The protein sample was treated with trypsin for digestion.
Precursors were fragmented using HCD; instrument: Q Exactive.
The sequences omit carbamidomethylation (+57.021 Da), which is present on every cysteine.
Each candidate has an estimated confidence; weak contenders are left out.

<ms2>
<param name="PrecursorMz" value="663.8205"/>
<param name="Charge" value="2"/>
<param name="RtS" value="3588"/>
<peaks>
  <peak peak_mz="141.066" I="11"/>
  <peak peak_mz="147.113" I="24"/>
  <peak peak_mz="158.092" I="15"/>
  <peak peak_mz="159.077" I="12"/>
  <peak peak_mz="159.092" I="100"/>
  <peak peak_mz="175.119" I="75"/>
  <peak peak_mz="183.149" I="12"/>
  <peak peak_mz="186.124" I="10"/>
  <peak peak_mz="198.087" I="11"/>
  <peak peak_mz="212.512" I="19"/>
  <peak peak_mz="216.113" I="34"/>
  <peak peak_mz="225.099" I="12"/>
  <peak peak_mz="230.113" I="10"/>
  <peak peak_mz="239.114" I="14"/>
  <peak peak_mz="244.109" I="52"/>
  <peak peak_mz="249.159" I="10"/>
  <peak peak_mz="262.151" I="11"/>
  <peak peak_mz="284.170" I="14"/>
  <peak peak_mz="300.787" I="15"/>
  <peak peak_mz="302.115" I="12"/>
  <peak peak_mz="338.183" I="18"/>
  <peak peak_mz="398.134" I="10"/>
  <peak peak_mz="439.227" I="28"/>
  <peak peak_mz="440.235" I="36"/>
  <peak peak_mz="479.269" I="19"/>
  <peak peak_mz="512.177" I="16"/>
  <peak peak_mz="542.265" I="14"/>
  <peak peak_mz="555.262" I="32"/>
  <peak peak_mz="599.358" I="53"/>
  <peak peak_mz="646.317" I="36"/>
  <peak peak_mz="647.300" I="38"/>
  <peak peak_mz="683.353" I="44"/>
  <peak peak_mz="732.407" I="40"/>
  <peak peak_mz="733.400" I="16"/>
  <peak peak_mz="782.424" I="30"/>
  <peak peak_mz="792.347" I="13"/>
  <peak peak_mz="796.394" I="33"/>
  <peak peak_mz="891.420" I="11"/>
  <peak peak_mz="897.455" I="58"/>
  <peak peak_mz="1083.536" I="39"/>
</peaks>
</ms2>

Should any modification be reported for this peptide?
No, there is none to report.

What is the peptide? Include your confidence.
GWWDVKDQHR
Match confidence: firm, 99%

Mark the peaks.
mz,ion
159.092,imm(W)
175.119,y1
897.455,y7
244.109,b2
683.353,y5
1083.536,y8
440.235,y3
216.113,a2
555.262,y4
782.424,y6
158.092,y1-NH3
542.265,y8++
302.115,int WD